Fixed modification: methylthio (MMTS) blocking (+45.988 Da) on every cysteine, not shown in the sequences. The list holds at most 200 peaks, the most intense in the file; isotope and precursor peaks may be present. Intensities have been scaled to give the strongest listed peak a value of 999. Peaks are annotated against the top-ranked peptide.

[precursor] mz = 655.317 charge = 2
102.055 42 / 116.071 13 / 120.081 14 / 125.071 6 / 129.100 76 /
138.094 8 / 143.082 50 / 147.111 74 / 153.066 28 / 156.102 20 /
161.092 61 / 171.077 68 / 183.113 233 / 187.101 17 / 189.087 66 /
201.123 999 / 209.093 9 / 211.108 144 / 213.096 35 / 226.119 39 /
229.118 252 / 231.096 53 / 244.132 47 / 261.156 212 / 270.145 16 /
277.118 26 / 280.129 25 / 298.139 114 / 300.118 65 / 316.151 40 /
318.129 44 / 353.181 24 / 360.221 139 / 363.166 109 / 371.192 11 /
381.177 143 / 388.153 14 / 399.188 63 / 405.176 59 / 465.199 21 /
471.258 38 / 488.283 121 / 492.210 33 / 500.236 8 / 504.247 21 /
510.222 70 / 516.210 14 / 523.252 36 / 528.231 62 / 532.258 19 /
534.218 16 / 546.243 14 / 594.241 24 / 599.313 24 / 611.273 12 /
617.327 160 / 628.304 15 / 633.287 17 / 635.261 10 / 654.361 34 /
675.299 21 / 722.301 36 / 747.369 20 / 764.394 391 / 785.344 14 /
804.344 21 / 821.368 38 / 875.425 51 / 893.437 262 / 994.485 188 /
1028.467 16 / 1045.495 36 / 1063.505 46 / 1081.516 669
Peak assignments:
* 147.111 = y1
* 261.156 = y2
* 360.221 = y3
* 488.283 = y4
* 617.327 = y5
* 764.394 = y6
* 893.437 = y7
* 994.485 = y8
* 1081.516 = y9
* 229.118 = b2
* 316.151 = b3
* 546.243 = b5
* 244.132 = y2-NH3
* 471.258 = y4-NH3
* 599.313 = y5-H2O
* 747.369 = y6-NH3
* 875.425 = y7-H2O
* 1063.505 = y9-H2O
* 532.258 = y9-H2O++
* 211.108 = b2-H2O
* 298.139 = b3-H2O
* 399.188 = b4-H2O
* 528.231 = b5-H2O
* 675.299 = b6-H2O
* 804.344 = b7-H2O
* 102.055 = a1
* 201.123 = a2
* 161.092 = internal ST-CO
* 171.077 = internal ST-H2O
* 189.087 = internal ST
* 231.096 = internal TE
* 277.118 = internal EF
* 300.118 = internal STE-H2O
* 318.129 = internal STE
* 405.176 = internal FEQ
* 465.199 = internal STEF
* 504.247 = internal FEQV
* 534.218 = internal EFEQ
* 120.081 = imm. F
Candidate sequences:
#1 EVSTEFEQVNK (0.99)
Cleavages seen: 9 of 10 | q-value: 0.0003 | Neutral mass: 1308.619 Da | Order not fixed by the main ion series: E1-V2

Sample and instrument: Organism of origin: Paramecium triaurelia. Conditions of this sample: strain: 51; material: whole cells; time: about 1.5 h before onset of autogamy; extract: anti-FLAG immunoprecipitation. For digestion, trypsin was used. The instrument used was LTQ Orbitrap Elite.